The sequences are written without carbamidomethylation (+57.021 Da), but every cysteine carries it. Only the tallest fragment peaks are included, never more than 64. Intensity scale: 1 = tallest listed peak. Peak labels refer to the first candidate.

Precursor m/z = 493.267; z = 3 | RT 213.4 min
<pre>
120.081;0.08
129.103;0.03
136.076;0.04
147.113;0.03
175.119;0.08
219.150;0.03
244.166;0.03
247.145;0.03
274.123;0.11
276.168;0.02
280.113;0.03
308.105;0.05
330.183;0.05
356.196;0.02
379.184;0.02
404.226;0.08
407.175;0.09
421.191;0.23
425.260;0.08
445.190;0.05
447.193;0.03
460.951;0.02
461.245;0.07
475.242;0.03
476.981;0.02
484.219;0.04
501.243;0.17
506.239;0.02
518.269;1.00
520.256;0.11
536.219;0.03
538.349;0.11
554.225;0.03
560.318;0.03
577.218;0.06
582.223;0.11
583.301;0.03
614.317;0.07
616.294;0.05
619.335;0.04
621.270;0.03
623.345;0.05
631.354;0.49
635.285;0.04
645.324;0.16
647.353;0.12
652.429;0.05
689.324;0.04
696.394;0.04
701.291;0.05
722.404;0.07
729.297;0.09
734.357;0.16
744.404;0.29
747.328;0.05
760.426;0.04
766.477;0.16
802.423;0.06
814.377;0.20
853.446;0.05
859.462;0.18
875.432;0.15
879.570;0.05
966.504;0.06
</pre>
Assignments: 175.119 [y1 +R] | 276.168 [y2 +T] | 404.226 [y3 +Q] | 518.269 [y4 +N] | 631.354 [y5 +I] | 859.462 [y7 +DI] | 274.123 [b2 +LC] | 421.191 [b3 +F] | 520.256 [b4 +V] | 619.335 [b5 +V] | 734.357 [b6 +D] | 501.243 [y4-17] | 219.150 [internal FV-28] | 247.145 [internal FV] | 280.113 [internal CF-28] | 308.105 [internal CF] | 356.196 [internal INQ] | 407.175 [internal CFV] | 120.081 [F immonium]
Best match: LCFVVDIINQTR, confident
Mods: only the fixed ones; Molecular formula: C65H108N18O19S; Calculated mass: 1476.7759 Da; Share of listed intensity explained: 51%; Cleavages seen: 10 of 11; Precursor neutral mass: 1476.779 Da; Order not fixed by the main ion series: L1-C2

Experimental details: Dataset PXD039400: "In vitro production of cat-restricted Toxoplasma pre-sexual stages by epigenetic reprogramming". The study covers Homo sapiens and Toxoplasma gondii RH. Enzyme used for proteolysis: trypsin. Instrument | Q Exactive HF.